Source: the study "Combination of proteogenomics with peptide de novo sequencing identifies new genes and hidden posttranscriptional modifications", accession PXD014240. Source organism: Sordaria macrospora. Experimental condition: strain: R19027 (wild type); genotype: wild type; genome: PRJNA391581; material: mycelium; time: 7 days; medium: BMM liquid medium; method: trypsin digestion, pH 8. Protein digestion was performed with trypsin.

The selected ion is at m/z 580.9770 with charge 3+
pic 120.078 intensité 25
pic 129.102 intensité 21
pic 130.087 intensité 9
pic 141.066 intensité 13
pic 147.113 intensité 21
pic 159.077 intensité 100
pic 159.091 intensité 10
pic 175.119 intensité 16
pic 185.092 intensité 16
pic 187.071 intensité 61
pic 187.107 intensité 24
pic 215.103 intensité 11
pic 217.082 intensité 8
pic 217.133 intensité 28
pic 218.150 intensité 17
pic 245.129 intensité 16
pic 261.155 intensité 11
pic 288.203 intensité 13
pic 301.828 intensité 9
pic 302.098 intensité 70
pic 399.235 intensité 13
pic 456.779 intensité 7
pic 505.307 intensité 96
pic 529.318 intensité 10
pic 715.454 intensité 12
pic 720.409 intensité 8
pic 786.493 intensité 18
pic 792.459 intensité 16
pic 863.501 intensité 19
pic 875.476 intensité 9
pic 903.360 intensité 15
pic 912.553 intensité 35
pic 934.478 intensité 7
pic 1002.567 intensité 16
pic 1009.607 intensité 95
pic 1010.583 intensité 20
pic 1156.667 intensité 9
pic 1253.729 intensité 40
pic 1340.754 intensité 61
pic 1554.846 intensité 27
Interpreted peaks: 147.113 is y1 +K | 218.150 is y2 +A | 912.553 is y8 | 456.779 is y8++ | 1009.607 is y9 +P | 505.307 is y9++ | 1156.667 is y10 +F | 1253.729 is y11 +P | 1340.754 is y12 +S | 720.409 is y13++ +V | 1554.846 is y14 +D | 187.071 is b2 +DA | 302.098 is b3 +D | 129.102 is y1-H2O | 130.087 is y1-NH3 | 159.077 is a2 | 185.092 is int SP | 187.107 is int VS | 215.103 is int DV | 217.133 is int PF-CO | 245.129 is int PF | 120.078 is immonium F
Top candidate: DADVSPFPPNKELLAK, secure
Mods: none
Elemental formula: C79H125N19O25
Calculated mass: 1739.9094 Da
Matched intensity: 77%
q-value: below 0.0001
Organism: Sordaria macrospora
Observed mass: 1739.909 Da